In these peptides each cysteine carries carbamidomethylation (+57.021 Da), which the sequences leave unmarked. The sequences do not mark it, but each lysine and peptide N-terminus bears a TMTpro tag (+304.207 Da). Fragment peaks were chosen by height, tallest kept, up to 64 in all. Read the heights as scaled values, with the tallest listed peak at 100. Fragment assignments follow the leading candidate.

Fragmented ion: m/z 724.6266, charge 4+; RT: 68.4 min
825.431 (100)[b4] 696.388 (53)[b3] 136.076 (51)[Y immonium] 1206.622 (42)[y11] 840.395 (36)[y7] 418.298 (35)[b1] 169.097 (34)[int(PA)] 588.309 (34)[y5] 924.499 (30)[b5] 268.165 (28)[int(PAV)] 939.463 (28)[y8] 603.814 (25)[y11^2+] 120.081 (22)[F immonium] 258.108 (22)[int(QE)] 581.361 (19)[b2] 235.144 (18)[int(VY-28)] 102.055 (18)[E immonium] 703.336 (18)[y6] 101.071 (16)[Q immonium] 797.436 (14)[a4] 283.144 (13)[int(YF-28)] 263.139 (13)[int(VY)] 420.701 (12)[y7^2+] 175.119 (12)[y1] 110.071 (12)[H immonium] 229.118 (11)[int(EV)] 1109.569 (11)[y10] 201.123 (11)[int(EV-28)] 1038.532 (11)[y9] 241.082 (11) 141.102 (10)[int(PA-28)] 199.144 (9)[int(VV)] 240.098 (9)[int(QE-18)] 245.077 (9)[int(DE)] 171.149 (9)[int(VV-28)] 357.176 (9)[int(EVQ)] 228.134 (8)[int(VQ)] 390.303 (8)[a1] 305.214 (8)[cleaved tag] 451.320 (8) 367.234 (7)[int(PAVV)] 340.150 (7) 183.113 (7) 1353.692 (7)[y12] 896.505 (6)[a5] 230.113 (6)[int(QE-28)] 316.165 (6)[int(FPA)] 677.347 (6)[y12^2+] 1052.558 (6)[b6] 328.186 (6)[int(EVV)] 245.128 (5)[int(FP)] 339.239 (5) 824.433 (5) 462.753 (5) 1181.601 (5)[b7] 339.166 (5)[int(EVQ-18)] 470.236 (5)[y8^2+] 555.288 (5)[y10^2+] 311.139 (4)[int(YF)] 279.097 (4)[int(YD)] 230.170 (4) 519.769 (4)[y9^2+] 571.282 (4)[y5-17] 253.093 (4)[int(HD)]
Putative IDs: {"LYDEVQEVVYFPAVVHDNLGER": "99%"}
Modifications: only the fixed ones; Monoisotopic mass: 2894.4775 Da; Intensity explained: 95%; Bonds covered: 16 of 21; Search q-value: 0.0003; Protein: Secernin-3 (SCRN3, Q0VDG4); Precursor neutral mass: 2894.477 Da; Order not fixed by the main ion series: V8-Y10, N18-E21

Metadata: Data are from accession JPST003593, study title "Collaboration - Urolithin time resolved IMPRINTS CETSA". The biological source of the sample is Homo sapiens. Experimental condition: strain: HEK293; material: cells; fraction: 8. Proteins were subjected to digestion with trypsin. Fragmentation was carried out by HCD, with Q Exactive as the instrument.